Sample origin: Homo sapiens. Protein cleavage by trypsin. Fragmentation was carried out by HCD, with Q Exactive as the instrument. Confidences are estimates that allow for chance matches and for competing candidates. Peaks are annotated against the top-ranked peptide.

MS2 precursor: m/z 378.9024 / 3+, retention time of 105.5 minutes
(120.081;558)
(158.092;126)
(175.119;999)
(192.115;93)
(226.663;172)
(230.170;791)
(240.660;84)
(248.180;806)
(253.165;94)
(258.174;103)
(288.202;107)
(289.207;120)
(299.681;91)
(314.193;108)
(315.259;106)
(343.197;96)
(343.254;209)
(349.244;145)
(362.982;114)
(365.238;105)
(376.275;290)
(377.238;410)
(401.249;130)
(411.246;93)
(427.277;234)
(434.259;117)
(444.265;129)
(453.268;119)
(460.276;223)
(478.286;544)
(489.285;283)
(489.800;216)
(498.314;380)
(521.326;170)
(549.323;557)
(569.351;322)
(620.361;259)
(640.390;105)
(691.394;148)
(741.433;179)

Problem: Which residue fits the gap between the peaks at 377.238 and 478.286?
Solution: Observed 101.048, residue mass 101.048, matched to threonine (T).

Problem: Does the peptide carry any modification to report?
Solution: Yes (a TMT 6/10/11-plex tag on the N-terminus).

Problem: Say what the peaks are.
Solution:
mz,ion
175.119,y1 +R
258.174,y4++ +ALR
377.238,b1 +(tmt)-F
478.286,b2 +T
549.323,b3 +A
620.361,b4 +A
691.394,b5 +A
158.092,y1-NH3
314.193,y2-NH3
427.277,y3-NH3
498.314,y4-NH3
569.351,y5-NH3
640.390,y6-NH3
741.433,y7-NH3
460.276,b2-H2O
349.244,a1
521.326,a3
120.081,immonium F
230.170,tag ion

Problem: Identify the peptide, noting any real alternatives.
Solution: {"(tmt)-FTAAALRR": "99%"}

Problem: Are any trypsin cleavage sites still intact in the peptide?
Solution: Cleavage did not occur after R7; the total is 1.

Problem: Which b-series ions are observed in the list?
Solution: b1, b2, b3, b4 and b5.

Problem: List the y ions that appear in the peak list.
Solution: y1 and y4.